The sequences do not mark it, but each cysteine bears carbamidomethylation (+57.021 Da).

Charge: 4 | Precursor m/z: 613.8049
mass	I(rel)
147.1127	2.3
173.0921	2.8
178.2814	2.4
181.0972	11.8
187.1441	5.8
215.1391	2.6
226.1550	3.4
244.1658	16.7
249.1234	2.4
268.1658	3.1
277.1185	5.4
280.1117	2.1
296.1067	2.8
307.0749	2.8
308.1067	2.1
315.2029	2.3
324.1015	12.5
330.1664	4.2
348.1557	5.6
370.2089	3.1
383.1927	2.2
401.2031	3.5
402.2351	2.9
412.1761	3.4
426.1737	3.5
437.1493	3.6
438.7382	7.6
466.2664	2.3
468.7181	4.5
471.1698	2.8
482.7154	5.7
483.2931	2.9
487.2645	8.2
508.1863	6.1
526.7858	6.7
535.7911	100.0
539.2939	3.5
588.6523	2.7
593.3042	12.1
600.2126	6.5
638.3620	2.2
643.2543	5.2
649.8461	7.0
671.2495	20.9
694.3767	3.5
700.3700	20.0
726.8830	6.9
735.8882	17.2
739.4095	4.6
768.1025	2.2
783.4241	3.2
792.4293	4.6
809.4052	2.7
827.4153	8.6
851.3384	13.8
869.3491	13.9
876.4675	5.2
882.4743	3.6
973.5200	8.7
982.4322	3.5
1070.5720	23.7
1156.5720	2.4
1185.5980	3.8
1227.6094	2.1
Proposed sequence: YCFEAPTLATLDPPHTVHSAPK, probability 0.99
Molecular formula: C111H166N28O33S | Intensity explained: 86% | Backbone bonds with an ion: 19 of 21 | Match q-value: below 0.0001 | Taxon: Homo sapiens | Precursor neutral mass: 2451.190 Da
Fragment matches:
| m/z | ion |
|---|---|
| 147.1127 | y1 +K |
| 244.1658 | y2 +P |
| 315.2029 | y3 +A |
| 402.2351 | y4 +S |
| 539.2939 | y5 +H |
| 638.3620 | y6 +V |
| 739.4095 | y7 +T |
| 370.2089 | y7(2+) |
| 876.4675 | y8 +H |
| 438.7382 | y8(2+) |
| 973.5200 | y9 +P |
| 487.2645 | y9(2+) |
| 1070.5720 | y10 +P |
| 535.7911 | y10(2+) |
| 1185.5980 | y11 +D |
| 593.3042 | y11(2+) |
| 649.8461 | y12(2+) +L |
| 700.3700 | y13(2+) +T |
| 735.8882 | y14(2+) +A |
| 792.4293 | y15(2+) +L |
| 324.1015 | b2 +YC |
| 471.1698 | b3 +F |
| 600.2126 | b4 +E |
| 671.2495 | b5 +A |
| 869.3491 | b7 +PT |
| 982.4322 | b8 +L |
| 226.1550 | y2-18 |
| 526.7858 | y10-18(2+) |
| 726.8830 | y14-18(2+) |
| 783.4241 | y15-18(2+) |
| 882.4743 | y17-18(2+) |
| 851.3384 | b7-18 |
| 296.1067 | a2 |
| 643.2543 | a5 |
| 173.0921 | internal-AT |
| 187.1441 | internal-TL-28 |
| 215.1391 | internal-TL |
| 249.1234 | internal-FE-28 |
| 277.1185 | internal-FE |
| 280.1117 | internal-CF-28 |
| 308.1067 | internal-CF |
| 330.1664 | internal-TLD |
| 348.1557 | internal-FEA |
| 401.2031 | internal-ATLD |
| 437.1493 | internal-CFE |
| 508.1863 | internal-CFEA |

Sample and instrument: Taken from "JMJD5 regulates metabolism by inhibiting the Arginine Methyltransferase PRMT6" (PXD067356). Species in the dataset: Homo sapiens and Mus musculus. The sample: genotype: JMJD5 catalytically dead mutant. Proteins were cut into peptides with trypsin. Tandem mass spectra were obtained on Orbitrap Fusion Lumos by means of HCD fragmentation.